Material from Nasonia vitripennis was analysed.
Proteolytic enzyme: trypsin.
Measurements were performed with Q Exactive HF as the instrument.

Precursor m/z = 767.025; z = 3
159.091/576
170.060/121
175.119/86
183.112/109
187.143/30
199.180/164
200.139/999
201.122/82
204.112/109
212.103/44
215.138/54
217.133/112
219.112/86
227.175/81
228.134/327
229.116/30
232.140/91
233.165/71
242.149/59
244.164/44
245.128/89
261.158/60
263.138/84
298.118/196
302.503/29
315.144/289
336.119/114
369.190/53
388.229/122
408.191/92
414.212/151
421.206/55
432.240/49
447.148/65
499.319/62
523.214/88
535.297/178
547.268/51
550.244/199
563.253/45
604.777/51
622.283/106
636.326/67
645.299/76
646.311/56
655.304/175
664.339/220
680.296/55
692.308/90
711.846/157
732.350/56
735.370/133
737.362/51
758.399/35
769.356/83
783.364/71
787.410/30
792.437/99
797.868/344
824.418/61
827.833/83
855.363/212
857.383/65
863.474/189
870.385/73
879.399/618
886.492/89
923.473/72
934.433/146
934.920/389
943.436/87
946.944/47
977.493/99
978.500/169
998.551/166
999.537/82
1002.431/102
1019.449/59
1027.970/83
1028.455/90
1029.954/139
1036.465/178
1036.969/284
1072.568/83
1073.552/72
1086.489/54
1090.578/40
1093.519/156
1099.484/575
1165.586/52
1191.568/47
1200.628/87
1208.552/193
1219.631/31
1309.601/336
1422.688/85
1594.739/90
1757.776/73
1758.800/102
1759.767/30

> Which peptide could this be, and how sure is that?
- NIWQYGDITDDDAKEFGVGR, firm

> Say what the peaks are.
175.119 -> y1, 232.140 -> y2, 388.229 -> y4, 535.297 -> y5, 664.339 -> y6, 792.437 -> y7, 863.474 -> y8, 432.240 -> y8++, 978.500 -> y9, 1093.519 -> y10, 547.268 -> y10++, 1208.552 -> y11, 604.777 -> y11++, 1309.601 -> y12, 655.304 -> y12++, 1422.688 -> y13, 711.846 -> y13++, 769.356 -> y14++, 1594.739 -> y15, 797.868 -> y15++, 1757.776 -> y16, 879.399 -> y16++, 943.436 -> y17++, 1036.465 -> y18++, 228.134 -> b2, 414.212 -> b3, 870.385 -> y16-H2O++, 934.433 -> y17-H2O++, 934.920 -> y17-NH3++, 1027.970 -> y18-NH3++, 200.139 -> a2, 187.143 -> internal IT-CO, 201.122 -> internal DI-CO, 215.138 -> internal IT, 229.116 -> internal DI, 315.144 -> internal WQ, 336.119 -> internal YGD, 159.091 -> imm W, 1036.969 -> y18++ M+1

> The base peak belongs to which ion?
m/z 200.139 is a2: the first 2 residues (NI), charge 1+, minus CO.

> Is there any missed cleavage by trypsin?
1 (after K14).